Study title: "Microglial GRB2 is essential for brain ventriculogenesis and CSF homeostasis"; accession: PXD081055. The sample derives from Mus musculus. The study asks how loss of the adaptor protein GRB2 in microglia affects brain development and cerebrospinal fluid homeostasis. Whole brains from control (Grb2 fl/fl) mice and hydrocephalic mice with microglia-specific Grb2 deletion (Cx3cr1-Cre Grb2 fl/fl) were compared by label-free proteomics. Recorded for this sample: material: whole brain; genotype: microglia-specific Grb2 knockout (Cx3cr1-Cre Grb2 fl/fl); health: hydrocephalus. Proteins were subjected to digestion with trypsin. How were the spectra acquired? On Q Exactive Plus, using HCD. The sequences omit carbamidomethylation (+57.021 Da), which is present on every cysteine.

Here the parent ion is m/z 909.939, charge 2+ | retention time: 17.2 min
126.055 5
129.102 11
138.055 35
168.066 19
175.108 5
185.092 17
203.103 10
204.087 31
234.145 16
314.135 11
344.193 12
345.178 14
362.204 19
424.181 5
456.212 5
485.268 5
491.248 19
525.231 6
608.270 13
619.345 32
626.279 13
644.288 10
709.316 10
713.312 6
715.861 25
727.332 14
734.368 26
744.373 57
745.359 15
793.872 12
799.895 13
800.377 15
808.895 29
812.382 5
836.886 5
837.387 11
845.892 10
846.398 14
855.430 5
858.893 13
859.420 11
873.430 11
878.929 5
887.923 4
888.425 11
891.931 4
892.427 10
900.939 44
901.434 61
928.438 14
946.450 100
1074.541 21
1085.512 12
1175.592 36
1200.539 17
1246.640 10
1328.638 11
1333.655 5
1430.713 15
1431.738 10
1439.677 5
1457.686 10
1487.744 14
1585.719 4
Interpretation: TTEGPSATKPDDKEQSK (very strong, 99%)
Modified residues: none
Chemical formula: C74H123N21O32
Share of listed intensity explained: 76%
Source protein: Microtubule-associated protein 6 (Map6, Q7TSJ2)
Protein positions: 541-557
Protein's organism: Mus musculus
Measured neutral mass: 1817.863 Da
Residues the ladder does not order: P10-D11
Fragment annotation:
| m/z | ion |
|---|---|
| 234.145 | y2 |
| 362.204 | y3 |
| 491.248 | y4 |
| 619.345 | y5 |
| 734.368 | y6 |
| 946.450 | y8 |
| 1074.541 | y9 |
| 1175.592 | y10 |
| 1246.640 | y11 |
| 1333.655 | y12 |
| 1430.713 | y13 |
| 715.861 | y13++ |
| 1487.744 | y14 |
| 744.373 | y14++ |
| 808.895 | y15++ |
| 859.420 | y16++ |
| 203.103 | b2 |
| 644.288 | b7 |
| 873.430 | b9 |
| 1085.512 | b11 |
| 1200.539 | b12 |
| 1328.638 | b13 |
| 1457.686 | b14 |
| 1585.719 | b15 |
| 836.886 | b16++ |
| 129.102 | y1-H2O |
| 344.193 | y3-H2O |
| 345.178 | y3-NH3 |
| 928.438 | y8-H2O |
| 799.895 | y15-H2O++ |
| 800.377 | y15-NH3++ |
| 185.092 | b2-H2O |
| 314.135 | b3-H2O |
| 626.279 | b7-H2O |
| 727.332 | b8-H2O |
| 855.430 | b9-H2O |
| 1439.677 | b14-H2O |
| 175.108 | a2 |
| 900.939 | precursor-H2O++ |
| 901.434 | precursor-NH3++ |
| 456.212 | internal KPDD |
| 713.312 | internal PDDKEQ |